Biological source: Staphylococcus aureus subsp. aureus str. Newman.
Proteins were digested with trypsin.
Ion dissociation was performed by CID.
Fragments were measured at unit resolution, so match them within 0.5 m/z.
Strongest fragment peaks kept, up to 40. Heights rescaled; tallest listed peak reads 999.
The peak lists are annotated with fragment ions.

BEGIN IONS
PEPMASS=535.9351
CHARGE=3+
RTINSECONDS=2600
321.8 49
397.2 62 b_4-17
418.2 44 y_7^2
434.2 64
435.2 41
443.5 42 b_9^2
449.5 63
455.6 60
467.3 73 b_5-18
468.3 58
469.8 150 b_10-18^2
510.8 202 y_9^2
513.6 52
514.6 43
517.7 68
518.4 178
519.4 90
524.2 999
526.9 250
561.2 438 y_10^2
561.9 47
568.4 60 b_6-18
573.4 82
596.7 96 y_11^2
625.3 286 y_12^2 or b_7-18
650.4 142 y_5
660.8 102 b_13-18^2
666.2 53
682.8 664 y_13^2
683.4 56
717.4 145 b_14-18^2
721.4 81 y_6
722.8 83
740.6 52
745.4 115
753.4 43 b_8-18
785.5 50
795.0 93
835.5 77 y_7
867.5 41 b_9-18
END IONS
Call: QIDGATGQNAMNHIK[Label:13C(6)15N(2)] (99%)
Modified residues: a heavy SILAC label on K15; Chemical formula: C59[13C]6H108N20[15N]2O23S; Precursor mass error: +0.9 ppm; Explained intensity: 51%; Bonds covered: 7 of 14; Measured neutral mass: 1604.783 Da; Order not shown by the fragments: Q1-I2, D3-G4, G7-Q8, M11-K15